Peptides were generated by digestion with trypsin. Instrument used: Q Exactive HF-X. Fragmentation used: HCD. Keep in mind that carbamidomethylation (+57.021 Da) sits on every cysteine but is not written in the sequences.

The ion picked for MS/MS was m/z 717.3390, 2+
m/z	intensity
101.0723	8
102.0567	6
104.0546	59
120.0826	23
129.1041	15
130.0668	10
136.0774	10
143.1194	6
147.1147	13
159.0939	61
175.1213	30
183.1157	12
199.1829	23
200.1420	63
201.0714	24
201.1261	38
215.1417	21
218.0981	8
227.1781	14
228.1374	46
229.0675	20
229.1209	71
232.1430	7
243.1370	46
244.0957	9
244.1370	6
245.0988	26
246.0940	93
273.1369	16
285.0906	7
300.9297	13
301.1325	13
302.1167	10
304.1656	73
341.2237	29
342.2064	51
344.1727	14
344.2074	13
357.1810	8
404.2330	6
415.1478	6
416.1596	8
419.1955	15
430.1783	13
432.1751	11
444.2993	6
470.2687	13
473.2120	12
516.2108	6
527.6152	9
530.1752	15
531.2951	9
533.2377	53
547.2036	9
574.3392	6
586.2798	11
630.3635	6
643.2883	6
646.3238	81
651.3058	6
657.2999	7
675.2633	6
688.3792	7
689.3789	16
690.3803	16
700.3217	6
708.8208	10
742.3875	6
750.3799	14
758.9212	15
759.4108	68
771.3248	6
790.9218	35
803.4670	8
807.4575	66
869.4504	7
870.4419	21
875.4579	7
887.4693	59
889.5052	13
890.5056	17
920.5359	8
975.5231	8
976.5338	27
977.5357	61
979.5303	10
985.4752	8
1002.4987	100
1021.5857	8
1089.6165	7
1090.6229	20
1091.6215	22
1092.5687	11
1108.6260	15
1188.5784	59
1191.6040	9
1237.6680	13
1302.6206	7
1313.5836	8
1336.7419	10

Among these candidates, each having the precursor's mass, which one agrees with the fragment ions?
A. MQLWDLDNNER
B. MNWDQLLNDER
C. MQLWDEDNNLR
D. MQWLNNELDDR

Option B: MNWDQLLNDER.

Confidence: very strong
Matched peaks:
- y8+, 1002.4987
- b2+, 246.0940
- y5+, 646.3238
- y2+, 304.1656
- y6+, 759.4108
- immonium W, 159.0939
- immonium M, 104.0546
- y9+, 1188.5784
- y7+, 887.4693
- y4+, 533.2377
- y1+, 175.1213
- LL-CO internal, 199.1829
- y7-NH3+, 870.4419
- b2-NH3+, 229.0675
- NW-CO internal, 273.1369
- b4-NH3+, 530.1752
- y3+, 419.1955
- LL internal, 227.1781
- NW internal, 301.1325
- WDQ internal, 430.1783
- y9-NH3++, 586.2798
- b3+, 432.1751
- WD internal, 302.1167
- p-NH3++, 708.8208
- DQ internal, 244.0957
- b4+, 547.2036
- a2+, 218.0981
- immonium Q, 101.0723
- NWD internal, 416.1596
- DQL internal, 357.1810
- y8-NH3+, 985.4752
- y7-H2O+, 869.4504
- y10+, 1302.6206
- b3-NH3+, 415.1478
- b6-NH3+, 771.3248
- y6-NH3+, 742.3875
- b5+, 675.2633
- immonium E, 102.0567
- y4-NH3+, 516.2108
Probable co-eluting peptide: NLIEVPM(ox)VESTIPHEVIGR [z=3] - b2+ 228.1374, y2+ 232.1430, b3+ 341.2237, y4+ 444.2993, b4+ 470.2687, y7+ 807.4575, y9+ 1021.5857, y10+ 1108.6260, y11+ 1237.6680, y12+ 1336.7419